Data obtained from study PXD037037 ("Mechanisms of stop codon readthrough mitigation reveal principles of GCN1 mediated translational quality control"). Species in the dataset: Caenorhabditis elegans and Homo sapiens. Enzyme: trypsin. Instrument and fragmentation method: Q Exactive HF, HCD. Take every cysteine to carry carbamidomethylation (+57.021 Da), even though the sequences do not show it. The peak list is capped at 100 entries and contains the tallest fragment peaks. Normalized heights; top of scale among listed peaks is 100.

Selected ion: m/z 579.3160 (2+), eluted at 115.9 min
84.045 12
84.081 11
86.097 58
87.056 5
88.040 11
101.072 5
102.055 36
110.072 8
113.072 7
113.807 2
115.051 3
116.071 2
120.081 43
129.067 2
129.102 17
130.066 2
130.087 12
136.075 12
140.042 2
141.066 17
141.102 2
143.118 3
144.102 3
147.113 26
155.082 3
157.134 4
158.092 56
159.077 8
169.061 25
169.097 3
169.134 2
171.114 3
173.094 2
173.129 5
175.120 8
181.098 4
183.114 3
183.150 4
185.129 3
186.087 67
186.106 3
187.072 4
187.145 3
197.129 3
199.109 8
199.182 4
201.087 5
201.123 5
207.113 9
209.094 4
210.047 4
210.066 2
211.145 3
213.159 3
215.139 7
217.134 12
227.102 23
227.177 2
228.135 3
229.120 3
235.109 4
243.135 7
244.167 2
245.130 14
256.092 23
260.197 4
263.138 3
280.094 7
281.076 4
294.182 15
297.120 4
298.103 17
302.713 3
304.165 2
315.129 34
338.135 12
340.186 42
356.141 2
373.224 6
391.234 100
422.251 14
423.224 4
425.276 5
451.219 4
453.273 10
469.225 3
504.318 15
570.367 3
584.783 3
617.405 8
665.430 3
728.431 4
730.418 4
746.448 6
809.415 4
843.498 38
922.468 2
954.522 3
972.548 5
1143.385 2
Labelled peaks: 147.113 y1, 294.182 y2, 391.234 y3, 504.318 y4, 617.405 y5, 746.448 y6, 843.498 y7, 422.251 y7++, 972.548 y8, 186.087 b2, 315.129 b3, 129.102 y1-H2O, 130.087 y1-NH3, 373.224 y3-H2O, 728.431 y6-H2O, 954.522 y8-H2O, 169.061 b2-NH3, 297.120 b3-H2O, 298.103 b3-NH3, 87.056 a1, 158.092 a2, 173.094 int(AE-CO), 183.150 int(LP-CO), 199.109 int(EP-CO), 199.182 int(LL-CO), 201.087 int(AE), 209.094 int(EP-H2O), 211.145 int(LP), 215.139 int(EL-CO), 217.134 int(PF-CO), 227.102 int(EP), 227.177 int(LL), 243.135 int(EL), 245.130 int(PF), 340.186 int(PEL), 453.273 int(PELL), 84.045 immonium E-H2O, 84.081 immonium K-NH3, 86.097 immonium L/I, 102.055 immonium E, 120.081 immonium F
Proposed sequence: NAEPELLPFK (0.99)
Modified residues: none
Elemental formula: C54H84N12O16
Theoretical neutral mass: 1156.6128 Da
Precursor mass error: +4.0 ppm
Bond coverage: 8 of 9
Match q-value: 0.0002
Organism: Caenorhabditis elegans
Observed mass: 1156.617 Da
Order taken from the database: N1-A2